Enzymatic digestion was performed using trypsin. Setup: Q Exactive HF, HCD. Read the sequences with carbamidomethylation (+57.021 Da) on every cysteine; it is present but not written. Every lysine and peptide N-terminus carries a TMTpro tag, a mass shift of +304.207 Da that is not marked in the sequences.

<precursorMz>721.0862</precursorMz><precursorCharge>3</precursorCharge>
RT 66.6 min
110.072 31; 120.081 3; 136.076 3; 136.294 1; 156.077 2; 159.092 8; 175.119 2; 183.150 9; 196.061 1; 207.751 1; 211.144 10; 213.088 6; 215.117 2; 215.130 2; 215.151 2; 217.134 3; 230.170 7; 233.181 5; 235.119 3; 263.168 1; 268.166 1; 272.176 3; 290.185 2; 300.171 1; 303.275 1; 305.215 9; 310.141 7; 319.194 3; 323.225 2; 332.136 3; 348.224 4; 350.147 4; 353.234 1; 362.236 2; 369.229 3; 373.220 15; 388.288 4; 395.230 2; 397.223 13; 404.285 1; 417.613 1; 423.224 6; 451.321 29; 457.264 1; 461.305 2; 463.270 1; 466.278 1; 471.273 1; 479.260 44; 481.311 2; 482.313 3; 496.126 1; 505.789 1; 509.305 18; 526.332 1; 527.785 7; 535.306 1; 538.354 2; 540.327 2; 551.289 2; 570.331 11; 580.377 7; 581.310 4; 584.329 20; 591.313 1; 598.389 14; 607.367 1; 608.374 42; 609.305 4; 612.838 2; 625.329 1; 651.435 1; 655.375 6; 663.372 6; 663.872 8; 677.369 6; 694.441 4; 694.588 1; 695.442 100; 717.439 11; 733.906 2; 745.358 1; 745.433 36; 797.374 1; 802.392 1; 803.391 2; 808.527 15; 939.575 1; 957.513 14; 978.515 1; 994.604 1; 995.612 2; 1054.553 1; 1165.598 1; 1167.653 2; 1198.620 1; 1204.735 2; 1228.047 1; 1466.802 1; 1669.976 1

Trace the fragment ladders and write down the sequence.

With m/z 721.0862 and charge 3+, the precursor has a neutral mass of 2160.237 Da.

y fragments, read from the C-terminus, starting with one water and one proton (19.018):
y1 451.321: +432.303 = K(+304.21)
y2 598.389: +147.068 = F
y3 695.442: +97.053 = P
y4 808.527: +113.085 = L/I
y5 994.604: +186.077 = W
y7 1204.735: +210.131 = maybe L/I + P; order not shown
Spacing between the final y ion and MH+: 956.51 = a gap of unknown composition

b series, reading in from the N-terminus, initial value a proton (1.007):
b1 362.236: +361.229 = G with the terminal +304.21
b2 509.305: +147.069 = F
b3 608.374: +99.069 = V
b4 745.433: +137.059 = H
b6 957.513: +212.080 = maybe D + P; order not shown
b8 1167.653: +210.140 = maybe L/I + P; order not shown
b10 1466.802: +299.149 = maybe L/I + W; order not shown
What remains between the final b ion and the whole peptide (MH+, less water)? 676.43 = a gap of unknown composition

Combined: GFVH(212.080 Da)(210.140 Da)WLPFK. These steps give only the mass of each gap. L = Leu or Ile.

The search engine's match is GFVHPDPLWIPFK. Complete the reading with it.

- PD: calculated 212.080, observed 212.080
- PL: calculated 210.137, observed 210.140
Whole peptide: calculated 2160.238 Da, measured 2160.237.

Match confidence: confident
Assigned peaks:
m/z 695.44: y3
m/z 479.26: b6^2
m/z 608.37: b3
m/z 745.43: b4
m/z 110.07: H immonium
m/z 451.32: y1
m/z 584.33: b8^2
m/z 509.31: b2
m/z 373.22: b4^2
m/z 808.53: y4
m/z 598.39: y2
m/z 957.51: b6
m/z 397.22: int(PLW)
m/z 717.44: a4
m/z 211.14: int(PL)
m/z 305.22: tag ion
m/z 183.15: int(PL-CO)
m/z 159.09: W immonium
m/z 580.38: a3
m/z 527.79: b7^2
m/z 310.14: int(PDP)
m/z 423.22: int(PDPL)
m/z 677.37: b9^2
m/z 213.09: int(PD)
m/z 609.31: int(PDPLW)
m/z 350.15: int(HPD)
m/z 348.22: y3^2
m/z 120.08: F immonium
m/z 235.12: int(HP)
m/z 272.18: int(LW-CO)
m/z 362.24: b1
m/z 481.31: a2
m/z 1167.65: b8
m/z 1204.74: y7
m/z 733.91: b10^2
m/z 994.60: y5
m/z 300.17: int(LW)
m/z 1466.80: b10